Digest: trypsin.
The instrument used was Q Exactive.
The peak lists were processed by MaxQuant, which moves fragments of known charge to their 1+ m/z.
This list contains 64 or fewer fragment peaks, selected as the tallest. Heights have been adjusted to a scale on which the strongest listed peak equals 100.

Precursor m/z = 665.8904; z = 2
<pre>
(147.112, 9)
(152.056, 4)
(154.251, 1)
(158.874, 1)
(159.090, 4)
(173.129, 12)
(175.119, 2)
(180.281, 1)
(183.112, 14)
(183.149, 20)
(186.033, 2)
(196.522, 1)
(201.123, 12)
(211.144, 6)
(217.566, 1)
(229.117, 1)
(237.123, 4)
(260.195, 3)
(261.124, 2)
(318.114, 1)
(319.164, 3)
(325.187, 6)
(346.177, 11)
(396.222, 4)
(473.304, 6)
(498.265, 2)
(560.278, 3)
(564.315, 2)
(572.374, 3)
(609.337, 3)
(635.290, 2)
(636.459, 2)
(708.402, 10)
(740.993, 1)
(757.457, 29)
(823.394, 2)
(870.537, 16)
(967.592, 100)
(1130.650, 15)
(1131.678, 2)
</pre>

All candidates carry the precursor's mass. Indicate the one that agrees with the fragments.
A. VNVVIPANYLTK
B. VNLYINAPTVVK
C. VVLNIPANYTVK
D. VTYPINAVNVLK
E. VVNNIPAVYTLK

Option: D; peptide: VTYPINAVNVLK. Match counts for b and y ions: 1 for A, 1 for B, 1 for C, 9 for D and 3 for E.

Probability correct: 99%
Annotation: 147.11 is y1 | 260.20 is y2 | 473.30 is y4 | 572.37 is y5 | 757.46 is y7 | 870.54 is y8 | 967.59 is y9 | 1130.65 is y10 | 201.12 is b2 | 183.11 is b2-H2O | 346.18 is b3-H2O | 173.13 is a2 | 183.15 is int PI-CO | 211.14 is int PI | 261.12 is int YP | 325.19 is int PIN | 396.22 is int PINA | 609.34 is int PINAVN